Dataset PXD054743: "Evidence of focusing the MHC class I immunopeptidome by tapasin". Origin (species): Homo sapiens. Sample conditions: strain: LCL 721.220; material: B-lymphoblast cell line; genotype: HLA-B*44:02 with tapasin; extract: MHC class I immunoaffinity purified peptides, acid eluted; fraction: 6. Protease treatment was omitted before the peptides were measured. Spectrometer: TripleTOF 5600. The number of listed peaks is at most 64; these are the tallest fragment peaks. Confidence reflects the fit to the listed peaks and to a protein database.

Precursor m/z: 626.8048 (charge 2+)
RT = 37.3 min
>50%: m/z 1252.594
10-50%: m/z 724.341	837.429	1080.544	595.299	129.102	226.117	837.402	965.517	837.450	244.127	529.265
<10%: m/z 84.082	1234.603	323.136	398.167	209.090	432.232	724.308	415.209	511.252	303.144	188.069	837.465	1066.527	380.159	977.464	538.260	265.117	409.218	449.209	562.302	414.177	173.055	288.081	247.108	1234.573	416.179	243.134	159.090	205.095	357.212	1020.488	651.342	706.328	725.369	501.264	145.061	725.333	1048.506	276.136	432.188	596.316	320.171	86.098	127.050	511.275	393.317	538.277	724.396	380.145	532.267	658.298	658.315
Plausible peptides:
  GDDKIEYRAW 0.99
Mods: none | Formula: C56H81N15O18 | Theoretical neutral mass: 1251.5884 Da | Precursor error: +5.3 ppm | Intensity explained: 67% | Bonds covered: 8 of 9 | Protein's organism: Homo sapiens
Ions assigned:
ion	m/z
imm K-NH3	84.082
imm L/I	86.098
a2	145.061
imm W	159.090
b2	173.055
y1	205.095
int. IE	243.134
int. DK	244.127
y2	276.136
b3	288.081
int. YR	320.171
int. DKI	357.212
b4-H2O	398.167
y3-NH3	415.209
b4	416.179
y3	432.232
a5	501.264
b5-H2O	511.252
b5	529.265
y8-NH3 2+	532.267
y4	595.299
b6	658.298
y5-H2O	706.328
y5	724.341
y6	837.429
y7	965.517
b8	977.464
b9	1048.506
y8	1080.544
p	1252.594